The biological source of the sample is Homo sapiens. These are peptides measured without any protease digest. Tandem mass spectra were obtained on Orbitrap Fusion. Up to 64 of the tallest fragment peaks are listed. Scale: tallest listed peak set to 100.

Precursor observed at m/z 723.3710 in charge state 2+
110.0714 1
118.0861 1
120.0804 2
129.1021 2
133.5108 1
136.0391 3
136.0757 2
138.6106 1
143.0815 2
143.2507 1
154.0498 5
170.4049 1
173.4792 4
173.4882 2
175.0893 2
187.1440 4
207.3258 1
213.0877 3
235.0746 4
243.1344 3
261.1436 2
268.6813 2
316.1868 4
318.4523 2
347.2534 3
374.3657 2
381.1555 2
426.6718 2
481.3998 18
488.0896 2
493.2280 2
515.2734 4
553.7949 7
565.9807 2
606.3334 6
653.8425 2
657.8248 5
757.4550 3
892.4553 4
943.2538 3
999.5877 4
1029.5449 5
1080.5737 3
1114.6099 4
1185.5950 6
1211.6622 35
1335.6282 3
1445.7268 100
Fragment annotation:
- b_2+, 235.07
- y_2-H2O+, 243.13
- y_2+, 261.14
- y_10++, 606.33
- b_11++, 657.82
- y_6+, 757.46
- y_8+, 999.59
- y_9+, 1114.61
- b_10+, 1185.60
- y_10+, 1211.66
- prec+, 1445.73
Top hit: SM(ox)PDLENRLIEL
Chance of being right: 99%
Could also be: none close
Chemical formula: C61H104N16O22S; Precursor mass error: +2.9 ppm; Bonds covered: 6 of 11; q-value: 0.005; Protein match: Beta-2-syntrophin (SNTB2, Q13425); Taxon: Homo sapiens; Observed mass: 1444.727 Da; Residues whose order the peaks leave open: S1-M2, L5-E6, N7-I10